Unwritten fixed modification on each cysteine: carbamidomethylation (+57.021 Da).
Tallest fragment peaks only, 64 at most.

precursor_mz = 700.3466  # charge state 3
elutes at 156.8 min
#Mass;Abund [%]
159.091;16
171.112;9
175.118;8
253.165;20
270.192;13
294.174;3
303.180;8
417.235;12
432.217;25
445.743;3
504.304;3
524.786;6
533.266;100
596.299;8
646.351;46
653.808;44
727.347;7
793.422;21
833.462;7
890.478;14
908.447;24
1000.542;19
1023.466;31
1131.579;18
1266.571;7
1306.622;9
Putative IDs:
- LRPHTVEGWDDFITGAER | very strong, 99%
Modified residues: none | Calculated mass: 2098.0232 Da | Error: -2.5 ppm | Backbone bonds with an ion: 12 of 17 | From protein: Transcription-repair-coupling factor (mfd, Q88KZ1) | Protein positions: 406-423
Fragment annotation: y1 (175.118), y4 (432.217), y5 (533.266), y6 (646.351), y7 (793.422), y8 (908.447), y9 (1023.466), y11 (1266.571), b2 (270.192), b4 (504.304), b5²⁺ (303.180), b7 (833.462), b7²⁺ (417.235), b8 (890.478), b8²⁺ (445.743), b10²⁺ (596.299), b11 (1306.622), b11²⁺ (653.808), b12²⁺ (727.347), b2-NH3 (253.165), b5-H2O²⁺ (294.174), immonium W (159.091)

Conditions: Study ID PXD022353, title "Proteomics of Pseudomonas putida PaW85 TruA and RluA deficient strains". Source organism: Pseudomonas putida KT2440. The sample: strain: PaW85 (KT2440 isogenic); material: whole cells; genotype: rluA deletion; medium: M9 glucose + casamino acids; time: mid-log phase. Digestion was done with trypsin. Data were collected on LTQ Orbitrap XL.